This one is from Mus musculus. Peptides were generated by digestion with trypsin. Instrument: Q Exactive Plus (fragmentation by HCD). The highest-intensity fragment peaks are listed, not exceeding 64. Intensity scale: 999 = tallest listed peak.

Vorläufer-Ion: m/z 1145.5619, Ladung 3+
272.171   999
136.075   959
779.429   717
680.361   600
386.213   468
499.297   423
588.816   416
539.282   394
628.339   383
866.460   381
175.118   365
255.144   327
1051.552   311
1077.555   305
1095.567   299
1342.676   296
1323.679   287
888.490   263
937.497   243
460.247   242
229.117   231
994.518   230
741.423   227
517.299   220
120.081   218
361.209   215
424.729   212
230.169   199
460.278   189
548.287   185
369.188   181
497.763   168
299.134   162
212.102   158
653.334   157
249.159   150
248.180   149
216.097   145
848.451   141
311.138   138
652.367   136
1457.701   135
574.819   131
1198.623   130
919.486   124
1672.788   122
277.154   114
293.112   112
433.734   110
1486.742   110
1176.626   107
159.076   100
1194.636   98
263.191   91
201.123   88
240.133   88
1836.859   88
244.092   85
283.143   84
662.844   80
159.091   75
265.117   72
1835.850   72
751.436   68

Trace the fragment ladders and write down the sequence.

Precursor (3+) at m/z 1145.5619: neutral mass 3433.664 Da.

y ladder from the C-terminus, baseline water + proton = 19.018:
y1 175.118: +156.100 = R
y2 272.171: +97.053 = P
y3 386.213: +114.042 = N
y4 499.297: +113.084 = L/I
y5 628.339: +129.042 = E
y6 741.423: +113.084 = L/I
y7 888.490: +147.067 = F
y8 1051.552: +163.062 = Y
y9 1198.623: +147.071 = F
y11 1342.676: +144.053 = a gap that fits G + S (order open)
y12 1457.701: +115.025 = D
y14 1672.788: +215.087 = a gap that fits N + T, or Q + S (order open)
y15 1835.850: +163.062 = Y
Last y ion to whole peptide (MH+): 1598.82 = a gap of unknown composition

We read the b series from the N-terminus, starting from a proton (1.007):
b1 361.209: +360.202 = M with the terminal +229.16
b2 460.278: +99.069 = V
b3 517.299: +57.021 = G
b4 680.361: +163.062 = Y
b5 779.429: +99.068 = V
b6 866.460: +87.031 = S
b7 937.497: +71.037 = A
b8 994.518: +57.021 = G
b9 1095.567: +101.049 = T
b10 1194.636: +99.069 = V
b11 1323.679: +129.043 = E
b12 1486.742: +163.063 = Y

Joining the ladders at b 1486.742 and y 1835.850: 113.09 = L/I

That gives [+229.1629]-MVGYVSAGTVEYLY(215.087 Da)D(144.053 Da)FYFLELNPR; these steps do not settle the rest. Leu and Ile weigh the same, so both are written L.

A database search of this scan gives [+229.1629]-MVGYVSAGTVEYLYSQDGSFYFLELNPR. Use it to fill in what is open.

215.087 Da is SQ, whose residues add up to 215.091.
144.053 Da is GS, whose residues add up to 144.053.
Total: 3433.674 Da calculated, 3433.664 Da from the precursor.

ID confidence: 0.99
Matched peaks:
mz,ion
120.081,imm(F)
136.075,imm(Y)
159.076,int. SA
175.118,y1
201.123,int. TV
212.102,int. NP
216.097,int. SQ
229.117,int. VE
230.169,whole tag
244.092,int. QD
249.159,int. YL-CO
255.144,y2-NH3
265.117,int. EY-CO
272.171,y2
277.154,int. YL
283.143,int. FY-CO
293.112,int. EY
311.138,int. FY
361.209,b1
369.188,y3-NH3
386.213,y3
460.278,b2
499.297,y4
517.299,b3
628.339,y5
652.367,a4
680.361,b4
741.423,y6
751.436,a5
779.429,b5
848.451,b6-H2O
866.460,b6
888.490,y7
919.486,b7-H2O
937.497,b7
994.518,b8
1051.552,y8
1077.555,b9-H2O
1095.567,b9
1176.626,b10-H2O
1194.636,b10
1198.623,y9
1323.679,b11
1342.676,y11
1457.701,y12
1486.742,b12
1672.788,y14
1835.850,y15
1836.859,y15 iso1